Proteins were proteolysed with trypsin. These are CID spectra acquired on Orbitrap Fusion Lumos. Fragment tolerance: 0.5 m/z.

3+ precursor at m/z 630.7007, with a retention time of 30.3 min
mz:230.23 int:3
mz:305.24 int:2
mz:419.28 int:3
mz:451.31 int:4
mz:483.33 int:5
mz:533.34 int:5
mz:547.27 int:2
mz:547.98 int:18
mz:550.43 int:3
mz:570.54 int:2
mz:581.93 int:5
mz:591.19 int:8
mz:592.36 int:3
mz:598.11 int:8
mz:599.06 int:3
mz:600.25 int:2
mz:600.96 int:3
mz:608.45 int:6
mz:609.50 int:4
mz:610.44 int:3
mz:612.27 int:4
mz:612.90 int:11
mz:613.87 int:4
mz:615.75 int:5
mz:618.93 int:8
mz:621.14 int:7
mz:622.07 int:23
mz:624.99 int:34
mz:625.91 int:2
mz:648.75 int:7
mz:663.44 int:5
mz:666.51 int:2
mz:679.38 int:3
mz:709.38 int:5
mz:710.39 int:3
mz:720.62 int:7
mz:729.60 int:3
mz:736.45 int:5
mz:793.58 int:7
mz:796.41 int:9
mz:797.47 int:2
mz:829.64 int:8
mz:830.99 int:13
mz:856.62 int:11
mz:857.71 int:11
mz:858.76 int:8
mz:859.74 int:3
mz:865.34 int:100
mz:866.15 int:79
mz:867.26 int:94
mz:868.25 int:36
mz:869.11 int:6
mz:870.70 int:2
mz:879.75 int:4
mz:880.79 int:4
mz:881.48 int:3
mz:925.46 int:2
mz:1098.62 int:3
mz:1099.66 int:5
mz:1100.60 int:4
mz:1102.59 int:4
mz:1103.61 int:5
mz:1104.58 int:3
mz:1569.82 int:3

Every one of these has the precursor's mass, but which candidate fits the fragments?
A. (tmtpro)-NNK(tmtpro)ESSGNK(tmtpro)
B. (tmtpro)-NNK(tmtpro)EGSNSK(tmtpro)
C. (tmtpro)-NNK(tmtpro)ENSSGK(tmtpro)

(tmtpro)-NNK(tmtpro)ESSGNK(tmtpro), choice A. The b and y ions that match come to 14 for A, 10 for B and 11 for C.

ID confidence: 99%
Ion assignments: 419.28 b1 | 451.31 y1 | 483.33 b3(2+) | 533.34 b2 | 547.98 b4(2+) | 591.19 b5(2+) | 622.07 y3 | 624.99 precursor-H2O(3+) | 663.44 b7(2+) | 679.38 y7(2+) | 709.38 y4 | 710.39 y4 isotope | 720.62 b8(2+) | 736.45 y8(2+) | 796.41 y5 | 797.47 y5 isotope | 925.46 y6